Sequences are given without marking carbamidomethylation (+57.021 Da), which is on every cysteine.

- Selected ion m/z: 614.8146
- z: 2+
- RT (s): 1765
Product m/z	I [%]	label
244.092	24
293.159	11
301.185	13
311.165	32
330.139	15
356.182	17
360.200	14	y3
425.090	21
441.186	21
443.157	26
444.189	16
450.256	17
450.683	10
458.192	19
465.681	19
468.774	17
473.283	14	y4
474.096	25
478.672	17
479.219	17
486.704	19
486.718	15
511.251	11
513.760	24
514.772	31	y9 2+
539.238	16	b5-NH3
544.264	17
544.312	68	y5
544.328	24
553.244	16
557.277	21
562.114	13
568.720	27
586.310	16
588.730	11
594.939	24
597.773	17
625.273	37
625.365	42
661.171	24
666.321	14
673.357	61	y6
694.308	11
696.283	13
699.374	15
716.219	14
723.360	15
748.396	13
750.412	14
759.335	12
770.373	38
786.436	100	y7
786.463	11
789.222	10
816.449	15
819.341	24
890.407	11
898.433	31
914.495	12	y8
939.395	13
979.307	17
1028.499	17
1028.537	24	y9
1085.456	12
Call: AENQLEALQGR (0.99)
Molecular formula: C50H85N17O19
Monoisotopic mass: 1227.6208 Da
Share of listed intensity explained: 25%
From protein: Coiled-coil domain containing 170 (CCDC170, F1MC70)
Location: 402-412

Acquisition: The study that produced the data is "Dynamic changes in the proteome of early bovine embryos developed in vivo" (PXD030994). The sample was obtained from Bos taurus. Proteins were proteolysed with trypsin. Source instrument: timsTOF Pro.